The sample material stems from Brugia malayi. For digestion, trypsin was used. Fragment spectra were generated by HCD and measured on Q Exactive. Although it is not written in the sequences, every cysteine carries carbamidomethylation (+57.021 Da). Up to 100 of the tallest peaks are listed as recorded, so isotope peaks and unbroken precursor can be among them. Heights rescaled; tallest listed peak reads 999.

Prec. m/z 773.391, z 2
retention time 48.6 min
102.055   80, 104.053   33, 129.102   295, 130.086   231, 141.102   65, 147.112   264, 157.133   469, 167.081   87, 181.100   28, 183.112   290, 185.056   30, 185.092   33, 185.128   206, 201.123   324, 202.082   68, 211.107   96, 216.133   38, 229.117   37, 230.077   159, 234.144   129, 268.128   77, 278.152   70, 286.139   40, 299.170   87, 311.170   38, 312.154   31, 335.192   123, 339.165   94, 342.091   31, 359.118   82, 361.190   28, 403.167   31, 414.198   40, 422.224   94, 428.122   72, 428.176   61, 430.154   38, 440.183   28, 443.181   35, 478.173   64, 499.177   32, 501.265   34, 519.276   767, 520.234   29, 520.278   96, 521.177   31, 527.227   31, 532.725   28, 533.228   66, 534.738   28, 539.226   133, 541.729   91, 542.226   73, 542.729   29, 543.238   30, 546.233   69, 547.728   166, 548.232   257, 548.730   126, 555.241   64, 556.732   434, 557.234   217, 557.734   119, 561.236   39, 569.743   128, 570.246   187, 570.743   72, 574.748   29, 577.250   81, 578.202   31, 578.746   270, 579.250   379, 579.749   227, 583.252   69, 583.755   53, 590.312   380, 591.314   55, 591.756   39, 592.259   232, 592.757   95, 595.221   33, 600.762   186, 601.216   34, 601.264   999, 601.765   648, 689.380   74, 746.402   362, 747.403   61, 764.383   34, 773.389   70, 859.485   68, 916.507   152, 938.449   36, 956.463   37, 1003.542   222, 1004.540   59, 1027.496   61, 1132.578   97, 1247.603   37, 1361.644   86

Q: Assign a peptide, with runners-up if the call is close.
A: AINDESGLGVAPSTSK
Match probability: 99%

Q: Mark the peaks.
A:
102.055  immonium E
129.102  y1-H2O
130.086  y1-NH3
147.112  y1
157.133  a2
185.128  b2
216.133  y2-H2O
234.144  y2
268.128  int PST-H2O
286.139  int PST
299.170  b3
335.192  y3
359.118  int NDE
414.198  b4
422.224  y4
501.265  y5-H2O
519.276  y5
520.278  y5 13C
543.238  b5
590.312  y6
591.314  y6 13C
689.380  y7
746.402  y8
747.403  y8 13C
764.383  precursor-H2O 2+
773.389  precursor 2+
859.485  y9
916.507  y10
938.449  b10-H2O
956.463  b10
1003.542  y11
1004.540  y11 13C
1027.496  b11
1132.578  y12
1247.603  y13
1361.644  y14

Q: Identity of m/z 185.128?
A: Ion: b2. m/z: 185.128. Corresponds to the first 2 residues (AI), charge 1+.

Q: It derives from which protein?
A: TEP1-F (Bma-tep-1, A0A4E9FF11), residues 825 to 840; number of other genes with the same peptide: 1.

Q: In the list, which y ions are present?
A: y1, y2, y3, y4, y5, y6, y7, y8, y9, y10, y11, y12, y13 and y14.